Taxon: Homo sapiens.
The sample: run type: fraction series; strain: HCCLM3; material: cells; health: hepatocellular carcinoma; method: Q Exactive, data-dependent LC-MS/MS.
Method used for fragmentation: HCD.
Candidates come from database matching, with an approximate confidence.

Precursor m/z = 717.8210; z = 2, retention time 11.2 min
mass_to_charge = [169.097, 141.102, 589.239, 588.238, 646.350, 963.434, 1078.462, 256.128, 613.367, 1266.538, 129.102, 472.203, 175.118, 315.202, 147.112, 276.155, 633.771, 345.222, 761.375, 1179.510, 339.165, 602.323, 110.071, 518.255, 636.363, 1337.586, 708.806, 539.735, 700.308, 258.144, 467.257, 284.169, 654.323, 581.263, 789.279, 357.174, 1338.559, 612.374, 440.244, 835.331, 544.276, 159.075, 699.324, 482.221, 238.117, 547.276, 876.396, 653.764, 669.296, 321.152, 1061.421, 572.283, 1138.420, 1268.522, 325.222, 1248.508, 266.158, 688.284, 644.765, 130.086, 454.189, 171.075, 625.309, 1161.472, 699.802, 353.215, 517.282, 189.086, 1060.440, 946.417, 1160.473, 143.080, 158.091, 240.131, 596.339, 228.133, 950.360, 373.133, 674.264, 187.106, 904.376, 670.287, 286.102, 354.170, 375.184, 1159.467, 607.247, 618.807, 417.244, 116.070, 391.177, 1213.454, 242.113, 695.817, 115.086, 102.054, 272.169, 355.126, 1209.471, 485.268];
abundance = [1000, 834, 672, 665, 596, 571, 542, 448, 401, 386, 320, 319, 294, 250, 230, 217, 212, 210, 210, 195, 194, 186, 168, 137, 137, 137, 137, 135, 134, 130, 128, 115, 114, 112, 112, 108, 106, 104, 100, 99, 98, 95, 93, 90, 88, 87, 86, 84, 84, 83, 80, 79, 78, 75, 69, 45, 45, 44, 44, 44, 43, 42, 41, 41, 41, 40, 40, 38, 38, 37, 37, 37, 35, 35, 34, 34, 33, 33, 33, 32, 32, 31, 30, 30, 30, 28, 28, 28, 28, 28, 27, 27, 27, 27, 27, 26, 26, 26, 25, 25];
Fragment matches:
* 147.11 = y1
* 276.16 = y2
* 391.18 = y3
* 547.28 = y4
* 646.35 = y5
* 761.38 = y6
* 876.40 = y7
* 963.43 = y8
* 482.22 = y8++
* 1078.46 = y9
* 539.74 = y9++
* 1179.51 = y10
* 1266.54 = y11
* 633.77 = y11++
* 1337.59 = y12
* 669.30 = y12++
* 169.10 = b2
* 256.13 = b3
* 357.17 = b4
* 472.20 = b5
* 674.26 = b7
* 789.28 = b8
* 1159.47 = b11
* 644.77 = b12++
* 129.10 = y1-H2O
* 130.09 = y1-NH3
* 258.14 = y2-H2O
* 946.42 = y8-NH3
* 1060.44 = y9-H2O
* 1061.42 = y9-NH3
* 238.12 = b3-H2O
* 339.17 = b4-H2O
* 454.19 = b5-H2O
* 141.10 = a2
* 228.13 = a3
* 708.81 = precursor-H2O++
* 159.08 = internal AS
* 171.08 = internal ST-H2O
* 189.09 = internal ST
* 102.05 = E immonium
* 1160.47 = b11 isotope
* 1161.47 = b11 2nd isotope
ID: PASTN[Deamidated]SDDVRDEK
Confidence in the match: confident, 99%
Modifications: deamidation on N5 | Formula: C56H91N17O27 | Share of listed intensity explained: 58% | Bond coverage: 12 of 12 | Taxon: Homo sapiens | Residues whose order the peaks leave open: none